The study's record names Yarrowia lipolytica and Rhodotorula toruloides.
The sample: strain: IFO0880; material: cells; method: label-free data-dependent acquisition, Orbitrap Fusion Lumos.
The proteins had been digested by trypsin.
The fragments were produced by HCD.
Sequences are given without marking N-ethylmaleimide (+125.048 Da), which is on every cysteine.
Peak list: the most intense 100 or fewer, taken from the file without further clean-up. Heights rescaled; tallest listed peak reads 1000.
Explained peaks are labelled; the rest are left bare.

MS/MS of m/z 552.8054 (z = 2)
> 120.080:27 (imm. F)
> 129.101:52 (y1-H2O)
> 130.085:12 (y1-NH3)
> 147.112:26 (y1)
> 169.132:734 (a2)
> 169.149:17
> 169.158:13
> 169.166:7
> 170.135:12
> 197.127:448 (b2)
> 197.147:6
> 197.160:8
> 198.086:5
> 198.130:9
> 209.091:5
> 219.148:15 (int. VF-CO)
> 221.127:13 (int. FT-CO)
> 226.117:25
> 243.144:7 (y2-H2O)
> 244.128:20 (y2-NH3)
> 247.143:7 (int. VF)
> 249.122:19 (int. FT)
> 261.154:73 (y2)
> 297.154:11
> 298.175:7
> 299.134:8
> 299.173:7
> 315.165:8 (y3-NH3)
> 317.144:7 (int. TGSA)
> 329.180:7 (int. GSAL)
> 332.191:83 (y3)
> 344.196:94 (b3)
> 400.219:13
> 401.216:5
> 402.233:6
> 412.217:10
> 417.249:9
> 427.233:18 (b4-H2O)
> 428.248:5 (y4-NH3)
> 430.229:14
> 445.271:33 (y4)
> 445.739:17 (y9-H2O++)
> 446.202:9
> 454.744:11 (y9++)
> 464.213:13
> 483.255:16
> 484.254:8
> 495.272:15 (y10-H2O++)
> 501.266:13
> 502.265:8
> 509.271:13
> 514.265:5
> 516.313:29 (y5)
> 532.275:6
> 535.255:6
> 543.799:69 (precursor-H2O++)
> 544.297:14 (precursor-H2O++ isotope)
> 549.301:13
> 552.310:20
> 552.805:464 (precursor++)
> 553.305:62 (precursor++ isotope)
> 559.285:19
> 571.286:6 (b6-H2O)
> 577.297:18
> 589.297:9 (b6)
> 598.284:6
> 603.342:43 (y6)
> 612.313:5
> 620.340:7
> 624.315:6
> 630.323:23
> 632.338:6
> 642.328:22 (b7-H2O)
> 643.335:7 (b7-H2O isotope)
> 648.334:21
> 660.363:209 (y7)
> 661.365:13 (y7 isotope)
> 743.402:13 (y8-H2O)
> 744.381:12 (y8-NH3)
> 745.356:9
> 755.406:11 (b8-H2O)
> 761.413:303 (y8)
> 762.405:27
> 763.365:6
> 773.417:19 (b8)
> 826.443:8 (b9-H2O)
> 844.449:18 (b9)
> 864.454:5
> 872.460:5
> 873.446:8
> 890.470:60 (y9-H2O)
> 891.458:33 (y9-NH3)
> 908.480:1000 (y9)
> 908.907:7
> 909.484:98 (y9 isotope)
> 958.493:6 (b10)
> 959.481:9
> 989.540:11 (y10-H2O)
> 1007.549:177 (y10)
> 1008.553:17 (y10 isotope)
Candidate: PVFTGSALANK, near certain, 99%
PTMs: none; Chemical formula: C50H81N13O15; Calculated mass: 1103.5975 Da; Backbone bonds with an ion: 10 of 10; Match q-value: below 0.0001; Specificity: one end was not made by the enzyme